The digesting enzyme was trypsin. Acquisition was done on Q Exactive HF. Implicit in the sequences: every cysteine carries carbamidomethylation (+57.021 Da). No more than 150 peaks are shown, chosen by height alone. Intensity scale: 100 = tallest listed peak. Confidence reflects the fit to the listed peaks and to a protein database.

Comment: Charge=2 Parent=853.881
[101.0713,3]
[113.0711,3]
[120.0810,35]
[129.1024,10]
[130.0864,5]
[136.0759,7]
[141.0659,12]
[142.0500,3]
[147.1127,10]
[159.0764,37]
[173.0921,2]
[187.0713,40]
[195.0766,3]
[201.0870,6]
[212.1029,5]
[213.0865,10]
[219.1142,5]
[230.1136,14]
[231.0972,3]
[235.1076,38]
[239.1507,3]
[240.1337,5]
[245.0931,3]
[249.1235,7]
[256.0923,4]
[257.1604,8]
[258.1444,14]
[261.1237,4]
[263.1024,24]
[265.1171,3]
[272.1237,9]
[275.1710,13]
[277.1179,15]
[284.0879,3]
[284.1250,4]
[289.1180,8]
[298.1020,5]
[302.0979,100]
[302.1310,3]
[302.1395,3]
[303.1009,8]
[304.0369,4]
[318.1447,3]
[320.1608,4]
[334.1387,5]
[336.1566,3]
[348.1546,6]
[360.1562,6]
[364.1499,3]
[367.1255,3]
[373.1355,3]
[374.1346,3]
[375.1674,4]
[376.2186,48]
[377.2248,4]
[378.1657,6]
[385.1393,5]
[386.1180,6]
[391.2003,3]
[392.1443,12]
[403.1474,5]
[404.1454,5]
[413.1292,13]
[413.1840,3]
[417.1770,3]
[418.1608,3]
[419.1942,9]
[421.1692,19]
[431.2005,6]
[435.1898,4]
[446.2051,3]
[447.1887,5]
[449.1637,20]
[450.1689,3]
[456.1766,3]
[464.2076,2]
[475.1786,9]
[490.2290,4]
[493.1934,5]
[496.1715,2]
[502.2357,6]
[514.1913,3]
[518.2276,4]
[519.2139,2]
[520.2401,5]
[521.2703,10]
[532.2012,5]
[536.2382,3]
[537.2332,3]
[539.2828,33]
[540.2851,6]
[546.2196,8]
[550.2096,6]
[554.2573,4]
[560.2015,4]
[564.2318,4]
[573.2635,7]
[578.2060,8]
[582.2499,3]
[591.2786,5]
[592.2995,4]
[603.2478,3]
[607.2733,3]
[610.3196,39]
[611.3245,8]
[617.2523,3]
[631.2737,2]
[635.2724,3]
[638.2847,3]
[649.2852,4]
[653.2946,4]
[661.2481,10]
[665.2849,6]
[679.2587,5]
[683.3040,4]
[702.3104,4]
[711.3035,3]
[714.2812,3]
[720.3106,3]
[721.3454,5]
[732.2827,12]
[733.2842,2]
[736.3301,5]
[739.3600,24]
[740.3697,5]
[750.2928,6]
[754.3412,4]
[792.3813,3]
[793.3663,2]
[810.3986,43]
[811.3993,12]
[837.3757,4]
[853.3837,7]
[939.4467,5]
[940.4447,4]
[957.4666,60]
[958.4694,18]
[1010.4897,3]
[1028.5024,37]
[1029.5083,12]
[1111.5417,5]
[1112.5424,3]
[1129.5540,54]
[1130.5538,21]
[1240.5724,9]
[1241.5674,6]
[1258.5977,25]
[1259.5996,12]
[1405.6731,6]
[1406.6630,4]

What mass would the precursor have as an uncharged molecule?
1705.747 Da, i.e. (m/z − 1.00728) × 2.

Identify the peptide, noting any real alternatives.
N[+0.9840]ADFETAFAEAYTQK [99%]

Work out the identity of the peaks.
147.1127 [y1], 275.1710 [y2], 376.2186 [y3], 539.2828 [y4], 610.3196 [y5], 739.3600 [y6], 810.3986 [y7], 957.4666 [y8], 1028.5024 [y9], 1129.5540 [y10], 1258.5977 [y11], 1405.6731 [y12], 187.0713 [b2], 302.0979 [b3], 449.1637 [b4], 578.2060 [b5], 679.2587 [b6], 750.2928 [b7], 129.1024 [y1-H2O], 130.0864 [y1-NH3], 257.1604 [y2-H2O], 258.1444 [y2-NH3], 521.2703 [y4-H2O], 721.3454 [y6-H2O], 792.3813 [y7-H2O], 793.3663 [y7-NH3], 1010.4897 [y9-H2O], 1111.5417 [y10-H2O], 1240.5724 [y11-H2O], 284.0879 [b3-H2O], 560.2015 [b5-H2O], 661.2481 [b6-H2O], 732.2827 [b7-H2O], 159.0764 [a2], 421.1692 [a4], 550.2096 [a5], 173.0921 [internal-TA], 201.0870 [internal-AE], 212.1029 [internal-TQ-H2O], 213.0865 [internal-ET-H2O], 219.1142 [internal-AF], 230.1136 [internal-TQ], 231.0972 [internal-ET], 235.1076 [internal-AY], 249.1235 [internal-FE-CO], 263.1024 [internal-DF], 265.1171 [internal-YT], 272.1237 [internal-AEA], 277.1179 [internal-FE], 318.1447 [internal-AYT-H2O], 320.1608 [internal-TAF], 334.1387 [internal-ADF], 336.1566 [internal-AYT], 348.1546 [internal-FAE], 360.1562 [internal-FET-H2O], 364.1499 [internal-EAY], 374.1346 [internal-DFE-H2O], 378.1657 [internal-FET], 391.2003 [internal-TAFA], 392.1443 [internal-DFE], 419.1942 [internal-AFAE], 435.1898 [internal-AEAY], 493.1934 [internal-DFET], 101.0713 [Q immonium], 120.0810 [F immonium], 136.0759 [Y immonium], 303.1009 [b3 isotope], 377.2248 [y3 isotope], 450.1689 [b4 isotope], 540.2851 [y4 isotope], 611.3245 [y5 isotope], 733.2842 [b7-H2O isotope], 740.3697 [y6 isotope], 811.3993 [y7 isotope], 958.4694 [y8 isotope], 1029.5083 [y9 isotope], 1112.5424 [y10-H2O isotope], 1130.5538 [y10 isotope], 1241.5674 [y11-H2O isotope], 1259.5996 [y11 isotope]

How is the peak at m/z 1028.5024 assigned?
The annotation at m/z 1028.5024 is y9, which stands for the last 9 residues (AFAEAYTQK), charge 1+.